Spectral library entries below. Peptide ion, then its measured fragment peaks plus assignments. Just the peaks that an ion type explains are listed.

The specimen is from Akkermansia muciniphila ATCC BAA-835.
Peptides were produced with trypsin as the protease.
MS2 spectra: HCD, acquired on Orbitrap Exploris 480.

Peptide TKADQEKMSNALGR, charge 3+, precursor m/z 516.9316
[
101.071 -- 5 (imm Q)
104.053 -- 5 (imm M)
175.119 -- 7 (y1)
185.128 -- 3 (internal AL)
187.072 -- 4 (internal AD)
212.139 -- 6 (b2-H2O)
230.150 -- 15 (b2)
232.141 -- 7 (y2)
244.093 -- 6 (internal DQ)
258.109 -- 3 (internal QE)
283.176 -- 3 (b3-H2O)
301.188 -- 4 (b3)
315.129 -- 6 (internal ADQ)
345.224 -- 13 (y3)
373.137 -- 3 (internal DQE)
386.205 -- 3 (internal QEK)
416.214 -- 2 (b4)
438.740 -- 7 (y8²⁺)
444.171 -- 8 (internal ADQE)
457.723 -- 3 (b8-H2O²⁺)
483.249 -- 14 (y13³⁺)
494.257 -- 2 (y9-H2O²⁺)
503.261 -- 2 (y9²⁺)
510.245 -- 4 (b9²⁺)
510.928 -- 5 (parent-H2O³⁺)
511.257 -- 10 (parent-NH3³⁺)
513.283 -- 2 (y5-NH3)
530.305 -- 16 (y5)
558.286 -- 12 (y10-H2O²⁺)
558.776 -- 17 (y10-NH3²⁺)
567.288 -- 12 (y10²⁺)
599.325 -- 3 (y6-H2O)
617.336 -- 55 (y6)
624.804 -- 18 (y11²⁺)
651.321 -- 7 (y12-H2O²⁺)
656.291 -- 2 (b6-NH3)
660.322 -- 100 (y12²⁺)
673.316 -- 5 (b6)
724.370 -- 9 (y13²⁺)
730.364 -- 3 (y7-H2O)
748.378 -- 52 (y7)
801.413 -- 6 (b7)
876.471 -- 21 (y8)
1005.517 -- 11 (y9)
]
ID confidence: 99%

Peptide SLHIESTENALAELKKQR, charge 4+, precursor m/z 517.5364
[
102.055 -- 54 (imm E)
110.071 -- 24 (imm H)
157.134 -- 13 (internal AL-CO)
158.093 -- 13 (y1-NH3)
173.129 -- 12 (a2)
175.118 -- 18 (y1)
185.129 -- 10 (internal AL)
186.087 -- 12 (internal NA)
201.087 -- 9 (internal AE)
251.151 -- 8 (internal LH)
299.171 -- 11 (internal NAL)
303.178 -- 13 (y2)
320.174 -- 8 (b3-H2O)
336.730 -- 12 (y5²⁺)
338.182 -- 37 (b3)
392.245 -- 11 (y6-H2O²⁺)
401.251 -- 13 (y6²⁺)
431.272 -- 28 (y3)
436.769 -- 100 (y7²⁺)
451.267 -- 20 (b4)
493.312 -- 82 (y8²⁺)
528.829 -- 67 (y9²⁺)
559.367 -- 28 (y4)
577.342 -- 23 (y10-NH3²⁺)
580.308 -- 42 (b5)
585.851 -- 91 (y10²⁺)
641.367 -- 16 (y11-H2O²⁺)
641.860 -- 34 (y11-NH3²⁺)
649.332 -- 17 (b6-H2O)
650.372 -- 26 (y11²⁺)
667.339 -- 20 (b6)
672.455 -- 26 (y5)
750.380 -- 29 (b7-H2O)
768.382 -- 9 (b7)
801.496 -- 28 (y6)
872.532 -- 47 (y7)
897.424 -- 12 (b8)
985.614 -- 12 (y8)
]
ID confidence: 99%

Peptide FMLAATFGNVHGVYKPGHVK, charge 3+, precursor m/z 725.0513
[
110.071 -- 6 (imm H)
120.081 -- 30 (imm F)
129.102 -- 5 (y1-H2O)
157.133 -- 7 (internal LA-CO)
185.128 -- 10 (internal LA)
217.137 -- 7 (internal ML-CO)
245.131 -- 5 (internal ML)
251.121 -- 100 (a2)
256.166 -- 4 (internal LAA)
279.116 -- 76 (b2)
316.169 -- 6 (internal MLA)
383.240 -- 4 (y3)
391.207 -- 5 (internal PGHV)
392.200 -- 26 (b3)
463.236 -- 8 (b4)
537.314 -- 42 (y5)
561.313 -- 11 (y10²⁺)
665.409 -- 8 (y6)
667.868 -- 5 (y12²⁺)
696.381 -- 21 (y13²⁺)
769.915 -- 28 (y14²⁺)
820.439 -- 40 (y15²⁺)
828.472 -- 14 (y7)
846.949 -- 8 (y16-H2O²⁺)
847.454 -- 14 (y16-H2O²⁺+i)
855.958 -- 62 (y16²⁺)
882.474 -- 8 (y17-H2O²⁺)
882.969 -- 13 (y17-NH3²⁺)
891.477 -- 71 (y17²⁺)
927.538 -- 6 (y8)
939.015 -- 8 (y18-H2O²⁺)
939.509 -- 11 (y18-NH3²⁺)
948.018 -- 68 (y18²⁺)
984.563 -- 33 (y9)
1013.541 -- 8 (y19²⁺)
1121.619 -- 34 (y10)
1220.692 -- 6 (y11)
1391.747 -- 5 (y13)
]
ID confidence: 99%

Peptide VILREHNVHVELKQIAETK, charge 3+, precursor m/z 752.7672
[
110.071 -- 66 (imm H)
129.102 -- 100 (y1-H2O)
130.086 -- 17 (y1-NH3)
147.113 -- 37 (y1)
248.160 -- 61 (y2)
359.194 -- 13 (y3-H2O)
431.749 -- 36 (b7²⁺)
448.242 -- 19 (y4)
481.281 -- 20 (b8²⁺)
549.812 -- 84 (b9²⁺)
561.329 -- 11 (y5)
599.346 -- 48 (b10²⁺)
648.369 -- 39 (y11²⁺)
663.866 -- 51 (b11²⁺)
689.379 -- 30 (y6)
746.761 -- 47 (parent-H2O³⁺)
747.098 -- 71 (parent-NH3³⁺)
748.461 -- 17 (b6)
784.460 -- 20 (b13²⁺)
817.486 -- 18 (y7)
839.490 -- 12 (b14-H2O²⁺)
839.979 -- 17 (b14-NH3²⁺)
848.490 -- 24 (b14²⁺)
862.491 -- 17 (b7)
905.035 -- 21 (b15²⁺)
930.573 -- 19 (y8)
933.571 -- 27 (a8)
940.543 -- 19 (b16²⁺)
961.559 -- 69 (b8)
1005.072 -- 44 (b17²⁺)
1055.599 -- 15 (b18²⁺)
1059.604 -- 60 (y9)
1098.622 -- 13 (b9)
1158.676 -- 35 (y10)
]
ID confidence: 99%

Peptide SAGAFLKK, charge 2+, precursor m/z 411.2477
[
101.072 -- 2 (internal AG-CO)
120.081 -- 8 (imm F)
129.066 -- 4 (internal AG)
129.102 -- 23 (y1-H2O)
130.086 -- 5 (y1-NH3)
131.081 -- 85 (a2)
147.113 -- 11 (y1)
159.076 -- 40 (b2)
200.102 -- 1 (internal AGA)
216.098 -- 12 (b3)
242.186 -- 8 (internal LK)
257.198 -- 3 (y2-H2O)
259.141 -- 3 (a4)
268.184 -- 2 (y4²⁺)
269.125 -- 1 (b4-H2O)
275.207 -- 14 (y2)
276.134 -- 19 (internal GAF)
287.136 -- 3 (b4)
303.703 -- 3 (y5²⁺)
332.212 -- 13 (y6²⁺)
347.173 -- 1 (internal AGAF)
367.731 -- 19 (y7²⁺)
388.291 -- 8 (y3)
389.218 -- 7 (internal GAFL)
434.205 -- 2 (b5)
535.361 -- 17 (y4)
606.396 -- 8 (y5)
663.418 -- 100 (y6)
734.455 -- 12 (y7)
]
ID confidence: 99%